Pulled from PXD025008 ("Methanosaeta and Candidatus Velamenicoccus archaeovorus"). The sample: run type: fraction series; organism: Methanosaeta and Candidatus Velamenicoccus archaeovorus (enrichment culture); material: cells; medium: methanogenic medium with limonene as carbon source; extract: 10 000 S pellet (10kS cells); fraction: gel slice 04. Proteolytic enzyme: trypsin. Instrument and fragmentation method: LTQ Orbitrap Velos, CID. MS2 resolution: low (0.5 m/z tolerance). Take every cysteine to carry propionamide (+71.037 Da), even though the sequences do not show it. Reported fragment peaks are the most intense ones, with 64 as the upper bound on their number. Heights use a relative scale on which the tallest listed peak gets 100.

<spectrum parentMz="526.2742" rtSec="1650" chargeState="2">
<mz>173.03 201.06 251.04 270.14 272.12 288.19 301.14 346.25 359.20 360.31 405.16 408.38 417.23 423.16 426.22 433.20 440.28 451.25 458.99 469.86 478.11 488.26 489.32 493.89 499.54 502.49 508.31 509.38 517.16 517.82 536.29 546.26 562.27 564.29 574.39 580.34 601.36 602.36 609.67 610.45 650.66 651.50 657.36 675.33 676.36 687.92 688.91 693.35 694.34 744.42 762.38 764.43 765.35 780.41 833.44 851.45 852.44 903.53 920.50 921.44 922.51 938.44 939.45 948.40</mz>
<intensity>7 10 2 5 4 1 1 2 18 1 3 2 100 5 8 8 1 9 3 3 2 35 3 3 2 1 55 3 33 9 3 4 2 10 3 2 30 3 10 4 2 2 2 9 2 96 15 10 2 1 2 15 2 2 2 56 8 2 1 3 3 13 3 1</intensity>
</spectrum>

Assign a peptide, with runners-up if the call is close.
ISSYIESPR, 0.99

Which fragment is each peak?
b2 (201.06), b3-18 (270.14), y2 (272.12), y3 (359.20), y3 isotope (360.31), y7-18^2 (417.23), a4 (423.16), y7^2 (426.22), b4-18 (433.20), b4 (451.25), y8^2 (469.86), y4 (488.26), y4 isotope (489.32), prec-18^2 (517.16), a5 (536.29), b5-18 (546.26), b5 (564.29), y5 (601.36), y5 isotope (602.36), b6-18 (675.33), b6-18 isotope (676.36), b6 (693.35), b6 isotope (694.34), y6 (764.43), y6 isotope (765.35), b7 (780.41), y7 (851.45), y7 isotope (852.44), y8-17 (921.44), y8 (938.44), y8 isotope (939.45)

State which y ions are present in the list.
y2, y3, y4, y5, y6, y7 and y8.

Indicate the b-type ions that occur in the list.
b2, b4, b5, b6 and b7.